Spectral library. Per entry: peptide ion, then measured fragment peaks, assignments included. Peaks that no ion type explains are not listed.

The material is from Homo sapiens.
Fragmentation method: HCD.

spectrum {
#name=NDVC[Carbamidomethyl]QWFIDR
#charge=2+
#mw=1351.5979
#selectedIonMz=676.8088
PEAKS
1024.4673; I=100 [y7],
230.0773; I=89 [b2],
175.1191; I=57 [y1],
736.3784; I=57 [y5],
550.2984; I=40 [y4],
864.4387; I=39 [y6],
329.1459; I=38 [b3],
202.0824; I=29 [a2],
1123.5355; I=27 [y8],
403.2302; I=23 [y3],
290.1461; I=21 [y2],
289.0967; I=18 [int C[Carbamidomethyl]Q],
847.4112; I=15 [y6-NH3],
133.0431; I=15 [immonium C(cam)],
120.0809; I=14 [immonium F],
312.1190; I=11 [b3-NH3],
475.1757; I=9 [int C[Carbamidomethyl]QW],
1007.4385; I=7 [y7-NH3],
311.1357; I=6 [b3-H2O],
158.0925; I=6 [y1-NH3],
273.1195; I=5 [y2-NH3],
260.1065; I=5 [int VC[Carbamidomethyl]],
159.0919; I=5 [immonium W],
334.1547; I=5 [int WF],
301.1510; I=5 [a3],
212.0661; I=5 [b2-H2O],
213.0511; I=5 [b2-NH3],
846.4270; I=4 [y6-H2O]
}
Confidence: 0.99